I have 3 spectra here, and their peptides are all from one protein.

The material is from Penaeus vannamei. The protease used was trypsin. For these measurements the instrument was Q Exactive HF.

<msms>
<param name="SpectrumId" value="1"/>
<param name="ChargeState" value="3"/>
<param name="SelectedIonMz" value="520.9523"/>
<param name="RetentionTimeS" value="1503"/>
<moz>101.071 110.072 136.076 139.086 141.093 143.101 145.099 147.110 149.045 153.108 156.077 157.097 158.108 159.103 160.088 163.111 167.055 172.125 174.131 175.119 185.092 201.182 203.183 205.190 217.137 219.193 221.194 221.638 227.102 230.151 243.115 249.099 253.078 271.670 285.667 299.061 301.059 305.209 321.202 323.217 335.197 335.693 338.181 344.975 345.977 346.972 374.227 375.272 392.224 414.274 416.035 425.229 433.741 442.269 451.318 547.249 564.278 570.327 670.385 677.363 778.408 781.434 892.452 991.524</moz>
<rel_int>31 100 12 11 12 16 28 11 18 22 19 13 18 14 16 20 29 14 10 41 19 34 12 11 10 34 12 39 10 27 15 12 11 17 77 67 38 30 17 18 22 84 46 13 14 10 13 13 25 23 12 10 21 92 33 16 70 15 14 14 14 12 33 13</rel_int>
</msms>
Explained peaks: y1 at 175.119 | y2 at 338.181 | y4 at 564.278 | y5 at 677.363 | y6 at 778.408 | y7 at 892.452 | y8 at 991.524 | b1 at 442.269 | b1(2+) at 221.638 | b2 at 570.327 | b2(2+) at 285.667 | b3(2+) at 335.197 | b4(2+) at 392.224 | y4-NH3 at 547.249 | b5-H2O(2+) at 433.741 | a1 at 414.274 | PE internal at 227.102 | immonium Q at 101.071 | immonium H at 110.072 | immonium Y at 136.076
Rank 1: (itraq8)-HQVNTLPEYR
Probability correct: 99%

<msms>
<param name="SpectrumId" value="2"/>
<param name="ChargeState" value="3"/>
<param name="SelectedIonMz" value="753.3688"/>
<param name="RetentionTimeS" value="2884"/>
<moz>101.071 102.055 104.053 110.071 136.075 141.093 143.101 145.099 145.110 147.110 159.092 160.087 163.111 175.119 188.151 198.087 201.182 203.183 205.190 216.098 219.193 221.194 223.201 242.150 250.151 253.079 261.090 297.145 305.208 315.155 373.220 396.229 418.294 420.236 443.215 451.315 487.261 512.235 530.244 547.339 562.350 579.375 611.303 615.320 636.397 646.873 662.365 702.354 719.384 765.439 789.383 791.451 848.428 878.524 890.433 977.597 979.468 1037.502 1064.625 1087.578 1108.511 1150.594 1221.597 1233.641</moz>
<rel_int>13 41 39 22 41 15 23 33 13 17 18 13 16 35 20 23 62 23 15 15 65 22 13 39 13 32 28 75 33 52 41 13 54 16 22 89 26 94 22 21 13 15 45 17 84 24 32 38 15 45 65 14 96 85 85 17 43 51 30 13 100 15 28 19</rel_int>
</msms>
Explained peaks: y1 at 175.119 | y3 at 373.220 | y4 at 487.261 | y5 at 615.320 | y6 at 702.354 | y7 at 789.383 | y8 at 890.433 | y9 at 1037.502 | y10 at 1150.594 | b1 at 418.294 | b2 at 547.339 | b3 at 662.365 | b4 at 719.384 | b5 at 848.428 | b6 at 979.468 | b7 at 1108.511 | b8 at 1221.597 | immonium Q at 101.071 | immonium E at 102.055 | immonium M at 104.053
Rank 1: (itraq8)-LEDGEMELFTSSQNPTR
Probability correct: 99%

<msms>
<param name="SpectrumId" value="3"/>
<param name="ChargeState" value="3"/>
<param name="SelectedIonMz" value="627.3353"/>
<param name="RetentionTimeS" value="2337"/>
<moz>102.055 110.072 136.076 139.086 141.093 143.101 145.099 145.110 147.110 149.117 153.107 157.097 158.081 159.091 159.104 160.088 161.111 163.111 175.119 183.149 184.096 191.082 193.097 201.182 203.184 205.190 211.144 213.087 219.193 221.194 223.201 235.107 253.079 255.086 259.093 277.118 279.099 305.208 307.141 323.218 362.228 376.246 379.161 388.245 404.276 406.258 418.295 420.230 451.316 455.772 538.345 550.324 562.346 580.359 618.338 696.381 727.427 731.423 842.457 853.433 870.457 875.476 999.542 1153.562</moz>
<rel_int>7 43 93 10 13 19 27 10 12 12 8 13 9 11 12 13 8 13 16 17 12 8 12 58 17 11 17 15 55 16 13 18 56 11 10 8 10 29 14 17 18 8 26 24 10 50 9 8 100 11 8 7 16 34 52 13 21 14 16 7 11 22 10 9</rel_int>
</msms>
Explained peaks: y1 at 451.316 | y2 at 580.359 | y3 at 727.427 | y4 at 842.457 | b1 at 406.258 | b3 at 618.338 | b4 at 731.423 | b6 at 875.476 | b8 at 1153.562 | y2-H2O at 562.346 | immonium E at 102.055 | immonium Y at 136.076
Rank 1: (itraq8)-TPDISGYDFEK(itraq8)
Probability correct: 99%

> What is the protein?
xanthine dehydrogenase (C7M84_003031, A0A3R7P891).

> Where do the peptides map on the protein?
HQVNTLPEYR (343-352), LEDGEMELFTSSQNPTR (787-803), TPDISGYDFEK (1160-1170).

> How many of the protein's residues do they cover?
That is 38 of 1409 residues, so 3%.